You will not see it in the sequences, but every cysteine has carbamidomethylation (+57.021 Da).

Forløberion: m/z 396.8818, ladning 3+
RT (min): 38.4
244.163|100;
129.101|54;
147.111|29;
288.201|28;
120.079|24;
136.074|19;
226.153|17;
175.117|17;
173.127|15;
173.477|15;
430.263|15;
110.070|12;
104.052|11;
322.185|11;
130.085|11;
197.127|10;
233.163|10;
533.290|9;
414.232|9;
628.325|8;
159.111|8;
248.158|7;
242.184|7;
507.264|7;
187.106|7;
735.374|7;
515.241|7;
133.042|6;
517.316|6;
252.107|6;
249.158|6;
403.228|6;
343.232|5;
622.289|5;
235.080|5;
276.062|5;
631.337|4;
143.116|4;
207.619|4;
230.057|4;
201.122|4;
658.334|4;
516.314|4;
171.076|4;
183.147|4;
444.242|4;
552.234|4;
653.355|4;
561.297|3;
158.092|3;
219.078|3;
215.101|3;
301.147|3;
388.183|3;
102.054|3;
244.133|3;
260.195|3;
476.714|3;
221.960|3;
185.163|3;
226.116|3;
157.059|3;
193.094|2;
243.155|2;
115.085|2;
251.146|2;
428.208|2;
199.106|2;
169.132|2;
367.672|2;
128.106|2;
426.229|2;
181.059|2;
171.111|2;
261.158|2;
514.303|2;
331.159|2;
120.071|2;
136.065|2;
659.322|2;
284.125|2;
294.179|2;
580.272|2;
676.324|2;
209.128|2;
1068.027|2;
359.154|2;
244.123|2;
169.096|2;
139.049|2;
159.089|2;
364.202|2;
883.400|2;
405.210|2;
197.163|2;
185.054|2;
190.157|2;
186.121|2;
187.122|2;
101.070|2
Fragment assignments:
m/z 104.052: immonium M
m/z 129.101: y1-H2O
m/z 130.085: y1-NH3
m/z 147.111: y1
m/z 199.106: b4-NH3^2
m/z 207.619: b4^2
m/z 226.153: y2-H2O
m/z 242.184: b2
m/z 244.163: y2
m/z 301.147: KGD internal
m/z 343.232: y3
m/z 414.232: b4
m/z 430.263: y4
m/z 561.297: y5
m/z 628.325: b6
m/z 676.324: y6
Top candidate: LKGDVDMSVPK
Est. probability: 99%
Mass error: +1.3 ppm; Explained intensity: 41%; Order not fixed by the main ion series: L1-K2, G3-D4

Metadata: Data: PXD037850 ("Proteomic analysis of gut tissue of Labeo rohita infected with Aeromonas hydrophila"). This one is from Labeo rohita. Recorded for this sample: material: intestine tissue; treatment: vehicle (PBS injection); time: 48 hours post infection. Protein cleavage by trypsin. Spectra were acquired by HCD fragmentation; the instrument was Orbitrap Fusion.